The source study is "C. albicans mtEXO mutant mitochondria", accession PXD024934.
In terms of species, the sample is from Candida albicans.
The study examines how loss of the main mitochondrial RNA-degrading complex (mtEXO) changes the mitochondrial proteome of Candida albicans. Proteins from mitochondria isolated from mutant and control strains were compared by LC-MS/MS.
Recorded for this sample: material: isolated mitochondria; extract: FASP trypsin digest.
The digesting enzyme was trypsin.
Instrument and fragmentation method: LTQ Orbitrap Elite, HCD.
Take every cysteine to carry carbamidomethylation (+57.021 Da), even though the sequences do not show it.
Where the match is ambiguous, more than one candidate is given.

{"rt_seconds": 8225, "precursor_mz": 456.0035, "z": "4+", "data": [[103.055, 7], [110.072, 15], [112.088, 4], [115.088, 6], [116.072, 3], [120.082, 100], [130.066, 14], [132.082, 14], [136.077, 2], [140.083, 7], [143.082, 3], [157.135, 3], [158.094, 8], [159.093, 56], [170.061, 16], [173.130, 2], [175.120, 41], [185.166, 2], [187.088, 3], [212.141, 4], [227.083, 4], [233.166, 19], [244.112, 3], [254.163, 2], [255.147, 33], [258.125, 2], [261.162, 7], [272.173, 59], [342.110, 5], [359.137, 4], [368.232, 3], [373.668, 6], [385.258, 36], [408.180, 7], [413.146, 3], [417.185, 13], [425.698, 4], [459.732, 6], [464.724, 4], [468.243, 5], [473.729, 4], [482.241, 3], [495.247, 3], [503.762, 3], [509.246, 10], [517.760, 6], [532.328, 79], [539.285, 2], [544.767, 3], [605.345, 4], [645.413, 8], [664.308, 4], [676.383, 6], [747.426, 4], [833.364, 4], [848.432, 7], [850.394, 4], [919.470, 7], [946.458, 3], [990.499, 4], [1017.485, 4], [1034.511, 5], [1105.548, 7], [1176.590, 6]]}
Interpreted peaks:
175.120	y1 +R
272.173	y2 +P
385.258	y3 +L
532.328	y4 +F
645.413	y5 +L
244.112	b2 +WG
359.137	b3 +D
850.394	b8
425.698	b8(2+)
482.241	b9(2+) +I
1034.511	b10 +A
517.760	b10(2+)
1105.548	b11 +A
1176.590	b12 +A
158.094	y1-17
254.163	y2-18
255.147	y2-17
368.232	y3-17
115.088	AA-28 internal
143.082	AA internal
233.166	LF-28 internal
261.162	LF internal
605.345	PVHSIA internal
110.072	imm. H
112.088	imm. R-17
120.082	imm. F
159.093	imm. W
Best hit: WGDAPVHSIAAALFLPR (confident, 99%)
Modified residues: none
Molecular formula: C86H129N23O21
Mass error: +6.3 ppm
Explained intensity: 72%
Bonds covered: 11 of 16
From protein: Glycolipid 2-alpha-mannosyltransferase 1 (MNT1, Q00310)
Position in protein: 348-364
Precursor neutral mass: 1819.985 Da
Stretches of unproven order: W1-G2, A4-S8